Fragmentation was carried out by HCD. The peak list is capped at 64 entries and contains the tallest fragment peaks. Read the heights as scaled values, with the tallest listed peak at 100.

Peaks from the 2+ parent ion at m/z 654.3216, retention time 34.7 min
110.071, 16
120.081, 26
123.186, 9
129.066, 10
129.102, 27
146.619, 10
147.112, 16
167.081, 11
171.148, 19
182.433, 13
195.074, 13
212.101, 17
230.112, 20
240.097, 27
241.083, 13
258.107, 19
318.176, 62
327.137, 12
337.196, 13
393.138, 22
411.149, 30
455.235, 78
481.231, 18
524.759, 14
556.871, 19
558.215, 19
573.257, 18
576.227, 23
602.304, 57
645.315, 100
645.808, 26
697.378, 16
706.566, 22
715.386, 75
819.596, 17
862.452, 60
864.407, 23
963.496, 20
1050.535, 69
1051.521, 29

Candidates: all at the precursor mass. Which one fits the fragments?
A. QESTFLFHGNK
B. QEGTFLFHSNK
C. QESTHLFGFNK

A
Totals of matched b and y ions: 9 for A, 3 for B and 5 for C.

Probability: 0.99
Fragment annotation: 110.071 [imm. H] | 120.081 [imm. F] | 129.102 [y1-H2O] | 147.112 [y1] | 230.112 [a2] | 240.097 [b2-H2O] | 241.083 [b2-NH3] | 258.107 [b2] | 318.176 [y3] | 455.235 [y4] | 576.227 [b5-NH3] | 602.304 [y5] | 645.315 [prec-H2O++] | 645.808 [prec-NH3++] | 715.386 [y6] | 862.452 [y7] | 963.496 [y8] | 1050.535 [y9]